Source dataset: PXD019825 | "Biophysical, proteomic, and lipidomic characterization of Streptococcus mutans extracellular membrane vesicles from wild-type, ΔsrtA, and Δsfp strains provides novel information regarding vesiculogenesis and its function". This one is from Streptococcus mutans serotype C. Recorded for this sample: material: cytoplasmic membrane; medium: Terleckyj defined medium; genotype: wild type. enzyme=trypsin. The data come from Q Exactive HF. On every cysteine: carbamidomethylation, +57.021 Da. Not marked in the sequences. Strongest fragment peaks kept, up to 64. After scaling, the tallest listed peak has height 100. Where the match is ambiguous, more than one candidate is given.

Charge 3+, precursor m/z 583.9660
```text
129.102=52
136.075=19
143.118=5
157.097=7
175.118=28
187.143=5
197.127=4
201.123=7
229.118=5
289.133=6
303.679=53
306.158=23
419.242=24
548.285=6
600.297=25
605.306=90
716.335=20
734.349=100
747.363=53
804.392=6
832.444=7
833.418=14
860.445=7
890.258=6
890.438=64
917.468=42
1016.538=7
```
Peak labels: y6 734.349; y5 605.306; y8 890.438; b7 747.363; internal GV-CO 129.102; b9 917.468; y1 175.118; b6 600.297; y3 419.242; y2 306.158; y6-H2O 716.335; y7 833.418; b10 1016.538; internal DI-CO 201.123; b8 860.445; internal GV 157.097; y4 548.285; y2-NH3 289.133; internal DI 229.118
ID: KADIGDFLGVEGEIMR - 99%
PTMs: none
Theoretical neutral mass: 1748.8767 Da
Matched intensity: 85%
Bond coverage: 10 of 15
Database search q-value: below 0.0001
From protein: Lysine--tRNA ligase (lysS, Q8DUW8)